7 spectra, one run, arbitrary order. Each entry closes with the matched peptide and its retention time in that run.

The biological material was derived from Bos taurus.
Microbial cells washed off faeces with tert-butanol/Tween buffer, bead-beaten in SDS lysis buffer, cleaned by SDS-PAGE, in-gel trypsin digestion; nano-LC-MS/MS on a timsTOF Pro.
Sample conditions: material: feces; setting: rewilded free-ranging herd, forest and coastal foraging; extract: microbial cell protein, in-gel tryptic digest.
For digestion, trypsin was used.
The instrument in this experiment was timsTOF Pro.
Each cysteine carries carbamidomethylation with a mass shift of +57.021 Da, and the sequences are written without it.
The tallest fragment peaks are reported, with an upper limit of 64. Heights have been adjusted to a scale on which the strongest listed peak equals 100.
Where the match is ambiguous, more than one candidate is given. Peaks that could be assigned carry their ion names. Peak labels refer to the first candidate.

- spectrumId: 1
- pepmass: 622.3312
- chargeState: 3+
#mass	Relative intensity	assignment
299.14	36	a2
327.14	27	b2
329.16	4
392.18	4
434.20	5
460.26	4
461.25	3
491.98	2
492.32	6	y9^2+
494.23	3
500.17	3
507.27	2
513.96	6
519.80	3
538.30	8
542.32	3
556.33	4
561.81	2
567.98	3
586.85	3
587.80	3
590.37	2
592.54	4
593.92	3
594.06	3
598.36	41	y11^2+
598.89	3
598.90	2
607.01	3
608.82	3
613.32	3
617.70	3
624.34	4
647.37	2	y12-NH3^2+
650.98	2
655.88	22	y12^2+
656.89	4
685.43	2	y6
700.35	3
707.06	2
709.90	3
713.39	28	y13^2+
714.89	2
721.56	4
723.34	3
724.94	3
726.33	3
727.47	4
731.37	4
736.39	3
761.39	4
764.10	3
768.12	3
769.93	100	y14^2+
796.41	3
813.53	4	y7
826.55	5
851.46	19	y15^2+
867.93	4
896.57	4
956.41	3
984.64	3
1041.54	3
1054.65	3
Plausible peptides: {"YYIDDPDGLKVNIIAR": "99%"}
RT (min): 53.9

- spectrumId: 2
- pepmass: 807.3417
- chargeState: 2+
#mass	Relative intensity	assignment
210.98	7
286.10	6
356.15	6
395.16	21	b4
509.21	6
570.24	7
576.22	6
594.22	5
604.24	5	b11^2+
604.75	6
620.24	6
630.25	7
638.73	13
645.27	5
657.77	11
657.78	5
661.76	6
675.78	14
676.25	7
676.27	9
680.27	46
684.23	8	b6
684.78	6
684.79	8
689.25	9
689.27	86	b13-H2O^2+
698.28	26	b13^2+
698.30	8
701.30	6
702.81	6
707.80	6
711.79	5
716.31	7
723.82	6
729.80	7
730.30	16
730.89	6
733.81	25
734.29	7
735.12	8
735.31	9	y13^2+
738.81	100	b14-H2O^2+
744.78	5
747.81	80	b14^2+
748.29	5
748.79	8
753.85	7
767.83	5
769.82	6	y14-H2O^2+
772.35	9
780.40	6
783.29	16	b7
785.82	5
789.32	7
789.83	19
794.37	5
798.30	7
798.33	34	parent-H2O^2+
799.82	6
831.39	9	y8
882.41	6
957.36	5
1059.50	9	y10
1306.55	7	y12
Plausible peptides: {"GSYSCEVTHEGSTVT": "99%"}
RT (min): 19.7

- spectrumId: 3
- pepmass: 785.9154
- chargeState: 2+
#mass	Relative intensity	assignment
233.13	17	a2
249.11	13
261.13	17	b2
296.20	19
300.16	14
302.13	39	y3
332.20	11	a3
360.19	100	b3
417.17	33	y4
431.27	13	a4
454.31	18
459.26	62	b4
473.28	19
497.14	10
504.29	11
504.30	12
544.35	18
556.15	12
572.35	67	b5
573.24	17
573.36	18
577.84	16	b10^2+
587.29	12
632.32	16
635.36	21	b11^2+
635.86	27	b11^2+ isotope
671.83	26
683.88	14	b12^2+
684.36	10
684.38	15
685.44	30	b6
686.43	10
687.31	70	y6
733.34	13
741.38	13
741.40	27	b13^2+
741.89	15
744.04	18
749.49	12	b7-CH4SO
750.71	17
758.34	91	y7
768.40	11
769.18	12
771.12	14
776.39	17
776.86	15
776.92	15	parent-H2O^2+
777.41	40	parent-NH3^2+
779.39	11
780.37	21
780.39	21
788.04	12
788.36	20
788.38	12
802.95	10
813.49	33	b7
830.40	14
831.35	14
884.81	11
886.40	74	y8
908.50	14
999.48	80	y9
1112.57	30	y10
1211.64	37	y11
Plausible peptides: {"M(ox)LVVLLQANRDPDA": "99%"}
RT (min): 48.1

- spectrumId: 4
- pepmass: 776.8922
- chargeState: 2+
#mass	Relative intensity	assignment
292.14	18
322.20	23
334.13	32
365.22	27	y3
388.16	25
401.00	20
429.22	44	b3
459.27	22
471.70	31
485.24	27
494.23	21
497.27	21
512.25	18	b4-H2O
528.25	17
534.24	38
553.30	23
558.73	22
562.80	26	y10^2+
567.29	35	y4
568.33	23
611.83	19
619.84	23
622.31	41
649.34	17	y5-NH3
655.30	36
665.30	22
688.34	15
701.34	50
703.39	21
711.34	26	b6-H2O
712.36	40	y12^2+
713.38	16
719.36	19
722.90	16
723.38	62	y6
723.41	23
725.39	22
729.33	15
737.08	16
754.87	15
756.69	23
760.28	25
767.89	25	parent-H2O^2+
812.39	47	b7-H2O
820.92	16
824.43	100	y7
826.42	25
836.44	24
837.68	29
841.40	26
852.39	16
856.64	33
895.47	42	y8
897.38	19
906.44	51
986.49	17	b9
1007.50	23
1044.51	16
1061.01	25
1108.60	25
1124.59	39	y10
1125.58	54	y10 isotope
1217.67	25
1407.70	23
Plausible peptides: {"EWITQATGVW(ox)FAK": "85%", "something unlisted": "15%"}
RT (min): 60.5

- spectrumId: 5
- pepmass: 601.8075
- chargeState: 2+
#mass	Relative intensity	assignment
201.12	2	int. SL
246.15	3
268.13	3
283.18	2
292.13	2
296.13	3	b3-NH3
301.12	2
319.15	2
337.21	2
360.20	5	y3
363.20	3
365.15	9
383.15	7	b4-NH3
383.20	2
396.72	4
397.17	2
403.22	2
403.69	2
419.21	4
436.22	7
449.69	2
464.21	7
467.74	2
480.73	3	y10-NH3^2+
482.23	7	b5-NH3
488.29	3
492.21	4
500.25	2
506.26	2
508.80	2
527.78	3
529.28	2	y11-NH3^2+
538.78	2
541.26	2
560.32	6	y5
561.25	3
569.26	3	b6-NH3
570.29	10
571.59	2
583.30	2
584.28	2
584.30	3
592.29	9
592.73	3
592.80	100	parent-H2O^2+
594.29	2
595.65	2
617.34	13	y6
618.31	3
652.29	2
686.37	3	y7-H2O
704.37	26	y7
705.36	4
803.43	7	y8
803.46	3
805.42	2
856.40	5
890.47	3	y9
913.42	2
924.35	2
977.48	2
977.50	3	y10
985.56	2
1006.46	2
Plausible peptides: {"QPSSVSGSLGQR": "99%"}
RT (min): 13.1

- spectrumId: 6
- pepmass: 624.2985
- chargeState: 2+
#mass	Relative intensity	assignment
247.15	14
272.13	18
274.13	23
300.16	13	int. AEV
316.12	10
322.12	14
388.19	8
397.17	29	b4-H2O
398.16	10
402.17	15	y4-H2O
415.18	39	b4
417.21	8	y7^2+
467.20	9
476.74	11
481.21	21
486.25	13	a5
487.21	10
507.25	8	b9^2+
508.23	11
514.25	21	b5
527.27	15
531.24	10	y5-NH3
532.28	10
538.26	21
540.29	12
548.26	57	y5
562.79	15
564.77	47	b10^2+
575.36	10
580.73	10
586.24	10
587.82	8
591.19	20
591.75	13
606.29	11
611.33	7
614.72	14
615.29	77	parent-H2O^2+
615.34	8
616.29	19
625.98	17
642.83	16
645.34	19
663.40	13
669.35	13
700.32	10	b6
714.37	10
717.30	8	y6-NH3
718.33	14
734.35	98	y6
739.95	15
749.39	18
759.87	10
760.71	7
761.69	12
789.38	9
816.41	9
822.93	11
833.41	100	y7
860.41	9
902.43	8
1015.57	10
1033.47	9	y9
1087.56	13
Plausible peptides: {"VDAEVWKQGDT": "98%"}
RT (min): 28.0

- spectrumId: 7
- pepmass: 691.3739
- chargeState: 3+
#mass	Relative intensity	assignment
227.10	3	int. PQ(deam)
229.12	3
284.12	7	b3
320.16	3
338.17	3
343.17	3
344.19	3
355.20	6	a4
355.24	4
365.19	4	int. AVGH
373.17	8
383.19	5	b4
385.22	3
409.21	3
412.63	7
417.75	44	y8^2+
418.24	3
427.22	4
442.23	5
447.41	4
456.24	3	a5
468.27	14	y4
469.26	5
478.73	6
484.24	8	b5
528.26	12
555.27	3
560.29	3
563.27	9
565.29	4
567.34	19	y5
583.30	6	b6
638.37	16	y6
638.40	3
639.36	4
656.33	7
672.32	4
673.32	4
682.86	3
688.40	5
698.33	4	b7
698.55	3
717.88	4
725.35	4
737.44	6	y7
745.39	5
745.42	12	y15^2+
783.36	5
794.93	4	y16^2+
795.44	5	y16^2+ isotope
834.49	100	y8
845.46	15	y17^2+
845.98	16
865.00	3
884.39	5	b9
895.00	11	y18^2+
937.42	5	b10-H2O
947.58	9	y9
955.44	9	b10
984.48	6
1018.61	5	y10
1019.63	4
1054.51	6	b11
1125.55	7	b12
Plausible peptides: {"GPQ(deam)VTVDGEAVALPVAVGHVR": "95%"}
RT (min): 55.4